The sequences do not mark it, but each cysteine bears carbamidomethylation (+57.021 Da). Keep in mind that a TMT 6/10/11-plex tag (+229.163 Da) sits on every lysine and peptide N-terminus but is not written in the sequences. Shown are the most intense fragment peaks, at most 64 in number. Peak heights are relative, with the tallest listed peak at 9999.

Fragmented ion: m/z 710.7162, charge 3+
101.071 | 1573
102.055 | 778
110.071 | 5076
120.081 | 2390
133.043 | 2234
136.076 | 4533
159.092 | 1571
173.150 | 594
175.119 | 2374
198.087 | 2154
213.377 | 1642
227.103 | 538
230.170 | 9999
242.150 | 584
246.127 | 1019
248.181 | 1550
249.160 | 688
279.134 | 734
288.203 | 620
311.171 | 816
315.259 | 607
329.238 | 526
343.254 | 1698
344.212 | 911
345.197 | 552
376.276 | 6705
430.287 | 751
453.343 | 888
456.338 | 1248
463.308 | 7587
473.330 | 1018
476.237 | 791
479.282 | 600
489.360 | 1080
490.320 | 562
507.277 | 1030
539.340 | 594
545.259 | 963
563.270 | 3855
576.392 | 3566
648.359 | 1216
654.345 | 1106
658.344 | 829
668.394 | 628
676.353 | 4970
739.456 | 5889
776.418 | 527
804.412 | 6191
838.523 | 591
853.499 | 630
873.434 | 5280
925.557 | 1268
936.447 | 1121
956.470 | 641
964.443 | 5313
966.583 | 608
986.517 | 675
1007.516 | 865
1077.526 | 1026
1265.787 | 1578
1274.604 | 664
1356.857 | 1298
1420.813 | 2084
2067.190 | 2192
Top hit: DMSIQCIQSVYISK
Match confidence: 99%
PTMs: only the fixed ones
Formula: C87[13C]8H158N20[15N]2O28S2
Cleavages seen: 13 of 13
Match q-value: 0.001
Source protein: X-ray repair cross-complementing protein 6 (XRCC6, P12956)
Protein's organism: Homo sapiens
What each peak is: y1 at 376.276; y2 at 463.308; y3 at 576.392; y4 at 739.456; y5 at 838.523; y6 at 925.557; b1 at 345.197; b2 at 476.237; b3 at 563.270; b4 at 676.353; b5 at 804.412; b6 at 964.443; b7 at 1077.526; b3-H2O at 545.259; b4-H2O at 658.344; b9-H2O at 1274.604; a4 at 648.359; a5 at 776.418; a6 at 936.447; int. IQ at 242.150; Imm-Q at 101.071; Imm-C(cam) at 133.043; Imm-Y at 136.076; whole tag at 230.170

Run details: Sample organism: Homo sapiens. Recorded for this sample: material: esophageal biopsy; multiplexed: Barrett's esophagus, paired adjacent normal and non-Barrett's control biopsies. The peptides result from digestion with trypsin. The instrument was Q Exactive HF-X. Multiply charged fragments may be listed at their singly charged m/z, since the data were charge-deconvoluted.